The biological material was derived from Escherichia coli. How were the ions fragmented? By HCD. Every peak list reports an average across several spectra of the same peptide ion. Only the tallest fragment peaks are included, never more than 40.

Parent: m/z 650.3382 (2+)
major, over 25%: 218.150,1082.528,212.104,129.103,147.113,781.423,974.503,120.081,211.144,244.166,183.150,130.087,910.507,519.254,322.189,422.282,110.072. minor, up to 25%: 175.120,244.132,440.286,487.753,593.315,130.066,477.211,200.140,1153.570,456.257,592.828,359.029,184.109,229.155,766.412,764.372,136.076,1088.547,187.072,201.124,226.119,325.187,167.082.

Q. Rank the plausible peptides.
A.
#1 DALRLPDWDAK, probability 99%

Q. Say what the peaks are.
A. 129.103 is y1-H2O, 130.087 is y1-NH3, 147.113 is y1, 187.072 is b2, 200.140 is y2-H2O, 201.124 is y2-NH3, 218.150 is y2, 325.187 is b6-NH3^2, 456.257 is b4, 519.254 is y4, 592.828 is y10^2, 781.423 is b7, 1082.528 is b9, 1153.570 is b10